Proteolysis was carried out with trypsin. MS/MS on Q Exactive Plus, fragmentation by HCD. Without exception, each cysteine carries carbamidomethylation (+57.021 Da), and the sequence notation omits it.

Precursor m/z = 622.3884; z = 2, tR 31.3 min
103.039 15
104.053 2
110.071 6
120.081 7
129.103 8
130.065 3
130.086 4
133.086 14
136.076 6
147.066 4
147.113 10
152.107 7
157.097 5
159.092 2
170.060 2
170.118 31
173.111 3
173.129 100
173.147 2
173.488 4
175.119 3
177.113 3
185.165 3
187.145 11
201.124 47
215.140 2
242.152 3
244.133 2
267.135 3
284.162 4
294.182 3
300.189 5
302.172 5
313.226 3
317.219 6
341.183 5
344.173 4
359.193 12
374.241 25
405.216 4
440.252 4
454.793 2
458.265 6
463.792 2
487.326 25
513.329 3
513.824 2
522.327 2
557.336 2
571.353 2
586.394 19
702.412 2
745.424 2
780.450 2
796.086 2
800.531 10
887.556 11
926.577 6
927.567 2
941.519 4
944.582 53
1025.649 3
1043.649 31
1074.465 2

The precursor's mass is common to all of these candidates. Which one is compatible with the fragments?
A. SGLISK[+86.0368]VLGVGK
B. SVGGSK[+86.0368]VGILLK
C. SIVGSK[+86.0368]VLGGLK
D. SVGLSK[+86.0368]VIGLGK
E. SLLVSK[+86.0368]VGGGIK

C.

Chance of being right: 0.90
Peaks accounted for: 173.129 -> a(2), 944.582 -> y(9), 201.124 -> b(2), 1043.649 -> y(10), 487.326 -> y(5), 374.241 -> y(4), 586.394 -> y(6), 359.193 -> int. GSK[+86.0368], 887.556 -> y(8), 800.531 -> y(7), 147.113 -> y(1), 129.103 -> y(1)-H2O, 458.265 -> int. VGSK[+86.0368], 926.577 -> y(9)-H2O, 317.219 -> y(3), 302.172 -> int. SK[+86.0368], 341.183 -> int. GSK[+86.0368]-H2O, 300.189 -> b(3), 157.097 -> int. VG, 130.086 -> y(1)-NH3, 284.162 -> int. SK[+86.0368]-H2O, 1025.649 -> y(10)-H2O, 513.329 -> y(10)-H2O 2+, 927.567 -> b(9), 463.792 -> y(9)-H2O 2+, 522.327 -> y(10) 2+